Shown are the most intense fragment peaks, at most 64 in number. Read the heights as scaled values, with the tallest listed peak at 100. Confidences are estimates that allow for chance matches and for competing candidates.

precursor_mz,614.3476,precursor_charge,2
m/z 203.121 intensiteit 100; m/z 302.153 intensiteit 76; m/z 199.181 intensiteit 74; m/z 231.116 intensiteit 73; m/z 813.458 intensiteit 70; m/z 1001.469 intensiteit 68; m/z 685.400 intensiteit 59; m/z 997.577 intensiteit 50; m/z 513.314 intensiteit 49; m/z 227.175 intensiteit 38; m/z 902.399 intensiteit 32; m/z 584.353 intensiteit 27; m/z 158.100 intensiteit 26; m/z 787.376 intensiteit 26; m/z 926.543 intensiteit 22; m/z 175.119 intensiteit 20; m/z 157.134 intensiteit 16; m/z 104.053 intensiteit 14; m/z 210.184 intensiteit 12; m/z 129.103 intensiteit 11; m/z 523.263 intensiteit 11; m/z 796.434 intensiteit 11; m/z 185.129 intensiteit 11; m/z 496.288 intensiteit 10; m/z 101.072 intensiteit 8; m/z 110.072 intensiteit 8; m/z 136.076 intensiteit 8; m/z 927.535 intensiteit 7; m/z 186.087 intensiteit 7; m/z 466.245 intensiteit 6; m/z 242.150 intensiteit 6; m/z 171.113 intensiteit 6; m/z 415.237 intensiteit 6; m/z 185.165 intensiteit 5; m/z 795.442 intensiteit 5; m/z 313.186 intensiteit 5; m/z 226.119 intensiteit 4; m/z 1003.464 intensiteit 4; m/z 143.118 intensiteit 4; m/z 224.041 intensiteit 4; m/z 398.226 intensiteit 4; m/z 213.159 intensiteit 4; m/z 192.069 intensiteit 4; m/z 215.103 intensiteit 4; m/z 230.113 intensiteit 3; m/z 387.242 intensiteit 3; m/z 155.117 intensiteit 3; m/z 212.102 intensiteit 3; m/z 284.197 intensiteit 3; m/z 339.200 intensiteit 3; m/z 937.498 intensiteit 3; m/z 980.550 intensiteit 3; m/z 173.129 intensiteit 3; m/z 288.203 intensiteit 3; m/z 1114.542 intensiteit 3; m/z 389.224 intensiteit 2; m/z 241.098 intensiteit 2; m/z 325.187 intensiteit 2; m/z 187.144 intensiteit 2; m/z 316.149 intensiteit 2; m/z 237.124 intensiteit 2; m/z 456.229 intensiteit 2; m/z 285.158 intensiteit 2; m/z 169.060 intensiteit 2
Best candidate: MVALQTAPQIR
How sure: 99%
Other contenders: -
Modified residues: none; Theoretical neutral mass: 1226.6805 Da; Intensity explained: 64%; From protein: Uncharacterized protein YceH (yceH, O34833); Protein positions: 224-234; Protein's organism: Bacillus subtilis; Observed mass: 1226.681 Da; Order not fixed by the main ion series: M1-V2, P8-Q9
Fragment assignments: 175.119 = y1, 288.203 = y2, 513.314 = y4, 584.353 = y5, 685.400 = y6, 813.458 = y7, 926.543 = y8, 997.577 = y9, 231.116 = b2, 302.153 = b3, 415.237 = b4, 496.288 = y4-NH3, 795.442 = y7-H2O, 796.434 = y7-NH3, 398.226 = y7-H2O++, 980.550 = y9-NH3, 203.121 = a2, 387.242 = a4, 143.118 = internal VA-CO, 157.134 = internal AL-CO, 171.113 = internal VA, 185.129 = internal AL, 212.102 = internal QT-H2O, 226.119 = internal PQ, 230.113 = internal QT, 242.150 = internal LQ, 284.197 = internal VAL, 313.186 = internal ALQ, 339.200 = internal PQI, 101.072 = immonium Q, 104.053 = immonium M

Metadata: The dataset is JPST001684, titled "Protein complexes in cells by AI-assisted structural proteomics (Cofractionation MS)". The biological source of the sample is Bacillus subtilis subsp. subtilis str. 168. The proteins underwent trypsin digestion. Instrument = Q Exactive.